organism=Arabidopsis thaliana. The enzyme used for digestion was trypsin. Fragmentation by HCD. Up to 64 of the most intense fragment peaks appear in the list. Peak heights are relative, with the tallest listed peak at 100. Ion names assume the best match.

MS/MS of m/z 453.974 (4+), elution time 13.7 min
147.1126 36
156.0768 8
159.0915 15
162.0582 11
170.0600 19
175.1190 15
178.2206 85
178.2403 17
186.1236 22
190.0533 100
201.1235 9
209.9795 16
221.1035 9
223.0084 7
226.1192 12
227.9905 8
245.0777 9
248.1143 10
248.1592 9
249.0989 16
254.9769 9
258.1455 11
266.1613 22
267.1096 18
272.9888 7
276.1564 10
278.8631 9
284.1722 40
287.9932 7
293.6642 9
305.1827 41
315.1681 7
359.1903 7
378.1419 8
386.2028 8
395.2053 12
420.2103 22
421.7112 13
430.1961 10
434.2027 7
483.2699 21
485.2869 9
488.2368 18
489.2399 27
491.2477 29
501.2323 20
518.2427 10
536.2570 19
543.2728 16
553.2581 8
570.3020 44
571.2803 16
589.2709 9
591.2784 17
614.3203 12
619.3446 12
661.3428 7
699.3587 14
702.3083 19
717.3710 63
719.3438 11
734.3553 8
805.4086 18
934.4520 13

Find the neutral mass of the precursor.
The m/z less the proton mass (1.00728), all multiplied by 4, is 1811.867 Da.

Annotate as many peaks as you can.
147.11 (y1), 248.16 (y2), 305.18 (y3), 420.21 (y4), 491.25 (y5), 619.34 (y6), 805.41 (y8), 934.45 (y9), 536.26 (y10^2), 386.20 (b4), 501.23 (b5), 614.32 (b6), 591.28 (y11-18^2), 589.27 (b11-17^2), 315.17 (int(GKE)), 430.20 (int(GKED))

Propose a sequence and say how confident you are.
AGKEDIQHEADKAN[Deamidated]GTK - confident, 99%

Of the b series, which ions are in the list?
b4, b5 and b6.